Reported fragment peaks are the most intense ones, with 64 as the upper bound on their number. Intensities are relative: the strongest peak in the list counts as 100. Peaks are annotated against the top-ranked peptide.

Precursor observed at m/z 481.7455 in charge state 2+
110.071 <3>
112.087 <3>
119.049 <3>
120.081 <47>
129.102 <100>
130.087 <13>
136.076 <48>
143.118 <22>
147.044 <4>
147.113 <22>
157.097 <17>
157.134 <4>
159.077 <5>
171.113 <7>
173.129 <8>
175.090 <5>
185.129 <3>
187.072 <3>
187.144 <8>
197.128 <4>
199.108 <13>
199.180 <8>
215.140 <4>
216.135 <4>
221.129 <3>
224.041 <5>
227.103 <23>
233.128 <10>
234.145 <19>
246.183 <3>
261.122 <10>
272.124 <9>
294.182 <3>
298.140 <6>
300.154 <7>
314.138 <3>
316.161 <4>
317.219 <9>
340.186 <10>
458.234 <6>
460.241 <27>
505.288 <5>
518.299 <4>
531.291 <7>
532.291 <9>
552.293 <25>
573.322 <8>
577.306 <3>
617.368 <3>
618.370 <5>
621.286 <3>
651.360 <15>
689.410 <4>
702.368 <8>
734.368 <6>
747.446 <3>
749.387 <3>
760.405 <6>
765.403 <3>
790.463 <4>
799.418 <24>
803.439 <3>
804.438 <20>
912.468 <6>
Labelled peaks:
147.113 → y1
234.145 → y2
460.241 → y4
573.322 → y5
702.368 → y6
799.418 → y7
261.122 → b2
129.102 → y1-H2O
130.087 → y1-NH3
216.135 → y2-H2O
233.128 → a2
340.186 → int. PEL
136.076 → immonium Y
Sequence: YPELPESK
Estimated confidence: almost certain
Alternatives: n/a
Modifications: none
Monoisotopic mass: 961.4757 Da
Backbone bonds with an ion: 6 of 7
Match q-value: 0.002
Protein match: Coproheme decarboxylase (chdC, P39645)
Position in protein: 138-145
Protein's organism: Bacillus subtilis
Cleavage: one end was not made by the enzyme
Residues whose order the peaks leave open: P5-E6

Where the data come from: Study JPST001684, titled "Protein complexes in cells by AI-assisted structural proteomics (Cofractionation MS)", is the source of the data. The material is from Bacillus subtilis subsp. subtilis str. 168. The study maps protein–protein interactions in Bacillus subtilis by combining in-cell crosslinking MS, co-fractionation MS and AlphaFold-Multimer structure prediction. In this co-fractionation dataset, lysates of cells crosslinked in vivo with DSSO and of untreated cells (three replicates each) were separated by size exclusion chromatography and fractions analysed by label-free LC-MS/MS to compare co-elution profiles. Recorded for this sample: strain: 168. Digestion enzyme: trypsin. Acquisition was done on Q Exactive.